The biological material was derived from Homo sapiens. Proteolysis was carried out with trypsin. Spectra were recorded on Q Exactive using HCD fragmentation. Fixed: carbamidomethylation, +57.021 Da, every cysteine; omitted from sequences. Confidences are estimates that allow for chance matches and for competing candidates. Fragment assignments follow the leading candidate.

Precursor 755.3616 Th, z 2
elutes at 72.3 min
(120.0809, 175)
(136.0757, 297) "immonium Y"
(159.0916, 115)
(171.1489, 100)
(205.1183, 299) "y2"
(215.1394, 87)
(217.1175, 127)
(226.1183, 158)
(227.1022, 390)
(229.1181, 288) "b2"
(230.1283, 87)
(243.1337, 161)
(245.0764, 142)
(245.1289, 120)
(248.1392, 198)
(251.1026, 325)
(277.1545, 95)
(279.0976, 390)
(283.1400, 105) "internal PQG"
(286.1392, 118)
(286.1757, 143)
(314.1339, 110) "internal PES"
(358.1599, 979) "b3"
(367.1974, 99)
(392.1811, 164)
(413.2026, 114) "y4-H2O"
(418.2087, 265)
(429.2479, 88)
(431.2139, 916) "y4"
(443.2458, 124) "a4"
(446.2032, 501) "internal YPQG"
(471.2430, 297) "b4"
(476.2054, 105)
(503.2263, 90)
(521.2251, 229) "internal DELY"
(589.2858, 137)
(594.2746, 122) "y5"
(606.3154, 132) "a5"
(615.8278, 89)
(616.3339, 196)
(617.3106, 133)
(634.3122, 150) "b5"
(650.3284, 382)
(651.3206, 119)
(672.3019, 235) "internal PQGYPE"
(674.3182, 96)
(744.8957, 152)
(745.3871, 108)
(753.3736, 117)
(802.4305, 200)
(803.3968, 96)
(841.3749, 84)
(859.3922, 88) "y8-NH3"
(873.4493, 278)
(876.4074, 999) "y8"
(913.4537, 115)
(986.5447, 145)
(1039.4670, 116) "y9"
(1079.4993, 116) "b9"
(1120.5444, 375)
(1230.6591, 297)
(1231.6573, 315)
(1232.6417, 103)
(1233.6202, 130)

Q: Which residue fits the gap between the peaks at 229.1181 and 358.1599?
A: gap=129.0418; residue=glutamate (E); residue mass=129.0426

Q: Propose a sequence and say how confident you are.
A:
1. LDELYPQGYPESV (confident, 99%)

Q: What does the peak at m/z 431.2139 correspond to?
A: The signal at m/z 431.2139 corresponds to y4, namely the last 4 residues (PESV), charge 1+.

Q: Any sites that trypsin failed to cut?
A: None present.